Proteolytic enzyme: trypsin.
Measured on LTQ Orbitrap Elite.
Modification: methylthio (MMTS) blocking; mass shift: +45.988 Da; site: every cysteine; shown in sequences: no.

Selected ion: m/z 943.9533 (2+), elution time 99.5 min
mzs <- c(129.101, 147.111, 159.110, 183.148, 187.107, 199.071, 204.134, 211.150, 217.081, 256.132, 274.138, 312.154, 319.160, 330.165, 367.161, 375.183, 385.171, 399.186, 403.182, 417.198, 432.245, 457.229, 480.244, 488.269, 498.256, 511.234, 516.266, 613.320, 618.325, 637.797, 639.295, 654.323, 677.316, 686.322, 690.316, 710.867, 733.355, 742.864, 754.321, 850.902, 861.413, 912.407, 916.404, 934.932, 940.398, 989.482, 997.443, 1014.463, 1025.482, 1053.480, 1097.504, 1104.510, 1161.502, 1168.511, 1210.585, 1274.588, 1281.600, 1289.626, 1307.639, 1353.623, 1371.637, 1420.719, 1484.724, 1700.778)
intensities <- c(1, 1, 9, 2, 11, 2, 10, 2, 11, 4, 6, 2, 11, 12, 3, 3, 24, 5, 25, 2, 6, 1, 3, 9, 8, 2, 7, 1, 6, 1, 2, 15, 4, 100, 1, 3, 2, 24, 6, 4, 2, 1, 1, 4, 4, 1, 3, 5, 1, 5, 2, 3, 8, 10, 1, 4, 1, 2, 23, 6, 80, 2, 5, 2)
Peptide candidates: no peptide assigned